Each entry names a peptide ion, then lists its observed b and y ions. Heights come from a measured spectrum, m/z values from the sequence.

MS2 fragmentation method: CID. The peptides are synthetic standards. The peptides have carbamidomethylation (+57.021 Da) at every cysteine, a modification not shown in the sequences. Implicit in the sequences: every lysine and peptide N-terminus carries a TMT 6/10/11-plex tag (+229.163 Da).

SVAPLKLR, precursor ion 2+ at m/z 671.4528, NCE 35
1167.786   39 <b7>
1054.703   13 <b6>
1025.703   38 <y7>
926.635   85 <y6>
855.598   100 <y5>
758.545   3 <y4>
645.461   24 <y3>
584.361   26 <b4>
527.855   12 <b6^2+>
513.355   11 <y7^2+>
487.308   66 <b3>
463.821   7 <y6^2+>
428.303   5 <y5^2+>
416.271   52 <b2>
317.202   35 <b1>
288.203   4 <y2>

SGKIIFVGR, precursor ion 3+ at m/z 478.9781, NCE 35
1104.718   1 <b6>
844.566   5 <b4>
704.445   3 <y6>
630.908   85 <b8^2+>
602.397   60 <b7^2+>
591.361   8 <y5>
559.866   16 <y8^2+>
552.863   100 <b6^2+>
531.355   3 <y7^2+>
422.786   54 <b4^2+>
374.224   2 <b2>
366.244   17 <b3^2+>
352.726   8 <y6^2+>
331.209   4 <y3>
317.202   3 <b1>
232.140   2 <y2>
175.119   17 <y1>

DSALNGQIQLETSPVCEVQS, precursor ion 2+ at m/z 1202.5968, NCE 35
1972.964   1 <y18>
1942.974   2 <b16>
1901.927   5 <y17>
1788.843   7 <y16>
1782.943   19 <b15>
1683.875   2 <b14>
1674.800   11 <y15>
1617.779   1 <y14>
1586.822   96 <b13>
1499.790   67 <b12>
1489.720   27 <y13>
1398.743   72 <b11>
1376.636   73 <y12>
1269.700   100 <b10>
1248.578   38 <y11>
1156.616   70 <b9>
1135.494   93 <y10>
1028.557   99 <b8>
1006.451   53 <y9>
915.473   41 <b7>
905.403   57 <y8>
818.371   91 <y7>
787.415   6 <b6>
730.393   19 <b5>
622.250   9 <y5>
616.350   15 <b4>
503.266   7 <b3>
432.229   4 <b2>
345.197   5 <b1>

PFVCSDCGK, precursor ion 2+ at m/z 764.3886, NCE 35
1201.554   10 <y8>
1152.502   56 <b8>
1095.480   8 <b7>
1054.486   26 <y7>
955.417   67 <y6>
935.449   92 <b6>
820.422   13 <b5>
795.387   30 <y5>
733.390   64 <b4>
708.355   18 <y4>
601.281   4 <y8^2+>
593.328   100 <y3>
573.360   38 <b3>
527.747   2 <y7^2+>
478.212   14 <y6^2+>
474.291   41 <b2>
433.297   13 <y2>
398.197   1 <y5^2+>
376.276   87 <y1>

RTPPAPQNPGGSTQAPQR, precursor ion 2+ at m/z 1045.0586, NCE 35
1914.998   18 <b17>
1703.846   26 <y17>
1689.887   30 <b15>
1618.850   13 <b14>
1602.798   100 <y16>
1505.745   9 <y15>
1490.791   4 <b13>
1408.693   5 <y14>
1389.744   2 <b12>
1337.656   48 <y13>
1302.712   4 <b11>
1245.690   3 <b10>
1240.603   1 <y12>
1188.669   1 <b9>
1112.544   6 <y11>
1091.616   32 <b8>
998.501   48 <y10>
977.573   7 <b7>
958.003   27 <b17^2+>
901.449   6 <y9>
893.974   6 <b16^2+>
852.427   1 <y17^2+>
849.514   4 <b6>
845.447   14 <b15^2+>
844.427   6 <y8>
809.929   12 <b14^2+>
801.903   21 <y16^2+>
787.406   11 <y7>
753.376   4 <y15^2+>
752.462   16 <b5>
745.899   4 <b13^2+>
704.850   3 <y14^2+>
700.374   4 <y6>
669.331   1 <y13^2+>
651.859   5 <b11^2+>
599.326   3 <y5>
584.372   1 <b3>
487.319   9 <b2>
471.267   10 <y4>
400.230   9 <y3>
386.271   16 <b1>

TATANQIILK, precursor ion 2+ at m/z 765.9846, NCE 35
1200.751   39 <y9>
1155.693   80 <b9>
1129.714   42 <y8>
1042.609   91 <b8>
1028.667   38 <y7>
957.629   55 <y6>
929.525   92 <b7>
843.586   23 <y5>
816.441   74 <b6>
715.528   56 <y4>
688.383   61 <b5>
602.444   94 <y3>
600.879   2 <y9^2+>
574.340   32 <b4>
565.361   2 <y8^2+>
514.837   1 <y7^2+>
503.303   37 <b3>
489.360   92 <y2>
479.318   1 <y6^2+>
402.255   28 <b2>
376.276   100 <y1>
331.218   24 <b1>

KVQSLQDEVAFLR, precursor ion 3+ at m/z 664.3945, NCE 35
1404.748   2 <y12>
1305.680   3 <y11>
1177.621   7 <y10>
1090.589   6 <y9>
1014.671   2 <b5>
977.505   11 <y8>
909.032   11 <b12^2+>
901.587   4 <b4>
852.490   21 <b11^2+>
849.446   16 <y7>
814.555   3 <b3>
778.956   62 <b10^2+>
743.438   33 <b9^2+>
734.420   36 <y6>
693.903   53 <b8^2+>
686.497   3 <b2>
653.344   7 <y11^2+>
629.382   100 <b7^2+>
605.377   16 <y5>
589.314   2 <y10^2+>
587.428   5 <b1>
571.869   22 <b6^2+>
507.839   12 <b5^2+>
506.309   8 <y4>
489.256   2 <y8^2+>
451.297   18 <b4^2+>
435.271   4 <y3>
407.781   21 <b3^2+>
343.752   8 <b2^2+>
294.218   5 <b1^2+>
288.203   1 <y2>

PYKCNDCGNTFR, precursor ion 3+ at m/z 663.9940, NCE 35
1143.431   3 <y9>
1007.575   3 <b4>
983.400   3 <y8>
908.432   24 <b11^2+>
869.357   5 <y7>
847.544   1 <b3>
834.897   10 <b10^2+>
832.380   5 <y11^2+>
784.374   22 <b9^2+>
754.330   46 <y6>
750.848   8 <y10^2+>
727.352   6 <b8^2+>
698.841   7 <b7^2+>
618.826   100 <b6^2+>
594.299   4 <y5>
572.219   1 <y9^2+>
561.312   11 <b5^2+>
537.278   2 <y4>
504.291   6 <b4^2+>
492.204   1 <y8^2+>
490.286   6 <b2>
424.276   9 <b3^2+>
423.235   1 <y3>
377.669   2 <y6^2+>
322.187   2 <y2>